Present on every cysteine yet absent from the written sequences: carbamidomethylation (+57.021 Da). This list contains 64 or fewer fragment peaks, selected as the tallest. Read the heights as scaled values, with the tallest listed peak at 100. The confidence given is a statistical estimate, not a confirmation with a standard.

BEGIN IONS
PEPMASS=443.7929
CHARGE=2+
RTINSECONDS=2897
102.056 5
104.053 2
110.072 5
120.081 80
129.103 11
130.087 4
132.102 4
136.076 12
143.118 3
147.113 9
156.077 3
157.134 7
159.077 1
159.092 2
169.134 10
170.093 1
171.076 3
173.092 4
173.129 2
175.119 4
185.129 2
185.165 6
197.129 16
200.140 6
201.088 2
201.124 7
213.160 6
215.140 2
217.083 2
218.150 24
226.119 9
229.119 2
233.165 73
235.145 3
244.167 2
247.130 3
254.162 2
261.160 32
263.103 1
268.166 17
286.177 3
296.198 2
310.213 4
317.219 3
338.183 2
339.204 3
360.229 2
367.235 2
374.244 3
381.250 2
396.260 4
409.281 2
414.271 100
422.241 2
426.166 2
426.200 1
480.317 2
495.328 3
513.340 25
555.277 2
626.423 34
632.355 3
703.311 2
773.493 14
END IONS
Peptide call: LFIVPVAK
Estimated confidence: 0.99
Mods: none; Calculated mass: 885.5688 Da; Bond coverage: 7 of 7; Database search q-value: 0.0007; Precursor neutral mass: 885.571 Da; Order taken from the database: none
Fragment matches:
147.113: y(1)
218.150: y(2)
317.219: y(3)
414.271: y(4)
513.340: y(5)
626.423: y(6)
773.493: y(7)
261.160: b(2)
374.244: b(3)
129.103: y(1)-H2O
130.087: y(1)-NH3
200.140: y(2)-H2O
201.124: y(2)-NH3
396.260: y(4)-H2O
233.165: a(2)
169.134: VP-CO internal
185.165: IV-CO internal
197.129: VP internal
213.160: IV internal
268.166: PVA internal
296.198: VPV internal
310.213: IVP internal
360.229: FIV internal
367.235: VPVA internal
409.281: IVPV internal
120.081: F immonium

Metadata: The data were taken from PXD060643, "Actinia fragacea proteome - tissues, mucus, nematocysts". Species: Actinia fragacea. Protein cleavage by trypsin. Instrument: Q Exactive HF, HCD.